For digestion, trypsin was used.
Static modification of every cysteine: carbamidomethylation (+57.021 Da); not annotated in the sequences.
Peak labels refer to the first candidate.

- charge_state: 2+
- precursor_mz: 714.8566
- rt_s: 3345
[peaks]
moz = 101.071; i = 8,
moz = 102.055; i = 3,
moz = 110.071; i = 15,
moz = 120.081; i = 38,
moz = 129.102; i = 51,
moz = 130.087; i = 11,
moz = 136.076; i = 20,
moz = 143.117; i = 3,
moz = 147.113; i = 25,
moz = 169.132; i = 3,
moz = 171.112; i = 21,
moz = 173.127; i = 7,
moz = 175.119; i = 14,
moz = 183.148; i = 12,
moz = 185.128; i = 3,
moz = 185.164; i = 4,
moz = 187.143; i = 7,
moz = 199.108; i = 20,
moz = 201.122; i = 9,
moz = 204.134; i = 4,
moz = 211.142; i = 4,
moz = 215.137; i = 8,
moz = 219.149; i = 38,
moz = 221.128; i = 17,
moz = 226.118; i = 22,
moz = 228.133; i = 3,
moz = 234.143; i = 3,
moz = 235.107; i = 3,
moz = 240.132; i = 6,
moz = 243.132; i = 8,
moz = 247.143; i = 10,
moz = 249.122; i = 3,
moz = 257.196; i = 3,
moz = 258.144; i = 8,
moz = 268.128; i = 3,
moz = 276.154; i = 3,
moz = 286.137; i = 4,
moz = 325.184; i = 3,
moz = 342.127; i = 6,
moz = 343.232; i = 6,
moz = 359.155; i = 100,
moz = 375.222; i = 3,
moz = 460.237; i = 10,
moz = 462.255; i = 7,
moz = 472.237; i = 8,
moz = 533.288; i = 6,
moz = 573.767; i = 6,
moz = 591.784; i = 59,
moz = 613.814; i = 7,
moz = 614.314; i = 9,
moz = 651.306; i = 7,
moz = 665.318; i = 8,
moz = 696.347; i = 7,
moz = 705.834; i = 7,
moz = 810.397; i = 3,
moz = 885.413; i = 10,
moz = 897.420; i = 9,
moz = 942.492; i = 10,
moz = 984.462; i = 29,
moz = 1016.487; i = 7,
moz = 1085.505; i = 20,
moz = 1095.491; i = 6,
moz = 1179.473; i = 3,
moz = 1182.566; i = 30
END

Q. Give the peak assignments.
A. 591.784 (y11^2), 129.102 (y1-H2O), 219.149 (a2), 120.081 (imm F), 1182.566 (y11), 984.462 (y9), 147.113 (y1), 171.112 (int PT-CO), 136.076 (imm Y), 1085.505 (y10), 199.108 (int PT), 130.087 (y1-NH3), 247.143 (b2), 897.420 (y8), 665.318 (y12^2), 258.144 (y2-H2O), 462.255 (y4), 696.347 (y6), 533.288 (y5), 286.137 (int PTS), 810.397 (y7), 235.107 (int YA), 102.055 (imm E), 268.128 (int PTS-H2O), 375.222 (y3), 276.154 (y2)

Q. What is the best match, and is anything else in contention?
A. VFPTSSNYASVEK (secure, 99%)

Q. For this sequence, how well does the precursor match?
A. The expected m/z is 714.8539, making the error +3.8 ppm.

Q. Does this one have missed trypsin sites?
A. Missed sites: 0.